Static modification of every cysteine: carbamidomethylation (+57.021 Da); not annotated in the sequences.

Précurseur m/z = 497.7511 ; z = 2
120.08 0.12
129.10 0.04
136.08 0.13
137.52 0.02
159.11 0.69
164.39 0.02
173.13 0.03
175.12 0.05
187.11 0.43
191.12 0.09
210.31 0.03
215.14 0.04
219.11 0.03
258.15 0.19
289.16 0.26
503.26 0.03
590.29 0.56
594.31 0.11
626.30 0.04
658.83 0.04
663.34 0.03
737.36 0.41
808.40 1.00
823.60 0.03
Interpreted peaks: 175.12 [y1 +R]; 289.16 [y2 +N]; 503.26 [y4 +VD]; 590.29 [y5 +S]; 737.36 [y6 +F]; 808.40 [y7 +A]; 187.11 [b2 +SV]; 258.15 [b3 +A]; 159.11 [a2]; 191.12 [AF-CO internal]; 219.11 [AF internal]; 120.08 [immonium F]
Top candidate: SVAFSVDNR
How sure: almost certain, 99%
PTMs: none | Elemental formula: C42H67N13O15 | Precursor mass error: -0.3 ppm | Intensity explained: 87% | Backbone bonds with an ion: 6 of 8 | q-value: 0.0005 | Peptide ends: one end was not made by the enzyme

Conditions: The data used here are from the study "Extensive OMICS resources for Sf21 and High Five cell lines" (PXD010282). The study's record names Spodoptera frugiperda and Trichoplusia ni. Sample conditions: strain: High Five; material: cells; extract: tryptic peptides, high pH reversed-phase prefractionated; method: MaxQuant Andromeda peak list, HCD FTMS. The enzyme used for digestion was trypsin. Fragment peaks have been charge-reduced to 1+ wherever their charge could be determined.